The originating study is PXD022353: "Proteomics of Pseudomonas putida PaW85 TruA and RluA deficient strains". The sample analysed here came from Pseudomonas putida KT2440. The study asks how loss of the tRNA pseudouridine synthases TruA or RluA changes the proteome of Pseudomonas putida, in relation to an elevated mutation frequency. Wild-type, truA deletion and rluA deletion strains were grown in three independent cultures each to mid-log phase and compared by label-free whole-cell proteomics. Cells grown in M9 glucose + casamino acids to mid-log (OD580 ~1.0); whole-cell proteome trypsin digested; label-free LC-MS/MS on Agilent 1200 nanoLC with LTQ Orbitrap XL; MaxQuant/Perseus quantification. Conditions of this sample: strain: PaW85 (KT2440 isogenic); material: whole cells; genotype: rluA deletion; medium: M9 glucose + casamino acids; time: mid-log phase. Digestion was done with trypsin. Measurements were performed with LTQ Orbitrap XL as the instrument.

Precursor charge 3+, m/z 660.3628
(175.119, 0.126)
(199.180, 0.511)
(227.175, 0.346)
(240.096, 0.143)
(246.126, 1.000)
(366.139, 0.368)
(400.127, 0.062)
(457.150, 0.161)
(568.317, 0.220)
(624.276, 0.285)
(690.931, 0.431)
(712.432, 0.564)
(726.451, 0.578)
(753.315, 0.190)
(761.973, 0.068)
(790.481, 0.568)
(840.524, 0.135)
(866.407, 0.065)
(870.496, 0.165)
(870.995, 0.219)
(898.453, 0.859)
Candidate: (pyro)-QQC(cam)GAAGIELKKPEVLVR (90%)
Modifications: cyclisation to pyroglutamate on the N-terminus and carbamidomethylation on C3
Mass error: -0.2 ppm
Intensity explained: 46%
Taxon: Pseudomonas putida
Order not shown by the fragments: Q1-Q2, G7-K11, P13-V17
Peak annotations: y13(2+) 726.451; y15(2+) 790.481; y6 712.432; y12(2+) 690.931; y16(2+)+i 870.995; y16(2+) 870.496; b4 457.150; b2 240.096; y7 840.524; y1 175.119; y14(2+) 761.973; b3 400.127